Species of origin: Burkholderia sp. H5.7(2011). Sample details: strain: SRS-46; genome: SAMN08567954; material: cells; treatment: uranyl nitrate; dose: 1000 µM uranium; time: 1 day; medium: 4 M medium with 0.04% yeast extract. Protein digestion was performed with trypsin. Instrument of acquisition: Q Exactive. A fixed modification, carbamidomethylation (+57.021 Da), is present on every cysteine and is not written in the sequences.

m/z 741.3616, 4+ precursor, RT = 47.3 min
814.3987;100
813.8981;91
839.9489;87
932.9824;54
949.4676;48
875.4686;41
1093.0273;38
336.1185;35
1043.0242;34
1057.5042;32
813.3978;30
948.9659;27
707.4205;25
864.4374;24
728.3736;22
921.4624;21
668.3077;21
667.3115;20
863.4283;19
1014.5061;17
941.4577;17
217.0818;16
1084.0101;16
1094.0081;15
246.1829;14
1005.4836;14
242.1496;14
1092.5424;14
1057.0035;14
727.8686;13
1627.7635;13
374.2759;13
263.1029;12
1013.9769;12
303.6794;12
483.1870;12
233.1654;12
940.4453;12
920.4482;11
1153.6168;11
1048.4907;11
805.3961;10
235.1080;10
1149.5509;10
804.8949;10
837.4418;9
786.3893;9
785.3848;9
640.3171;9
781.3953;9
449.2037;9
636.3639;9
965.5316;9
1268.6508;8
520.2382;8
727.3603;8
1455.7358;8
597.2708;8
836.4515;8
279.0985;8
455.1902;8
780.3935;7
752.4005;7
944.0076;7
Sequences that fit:
  ALGYDFIASEGNVGDWDSTKEAFDKVK | 90%
Mods: none
Molecular formula: C133H196N32O45
Backbone bonds with an ion: 11 of 26
Marked peaks:
mz,ion
246.1829,y2 +VK
374.2759,y3 +K
636.3639,y5 +FD
707.4205,y6 +A
836.4515,y7 +E
727.3603,y12^2
813.3978,y14^2 +GD
242.1496,b3 +ALG
520.2382,b5 +YD
667.3115,b6 +F
780.3935,b7 +I
804.8949,y14-NH3^2
920.4482,b9-H2O
752.4005,a7
727.8686,y12^2 13C
728.3736,y12^2 13C2
805.3961,y14-NH3^2 13C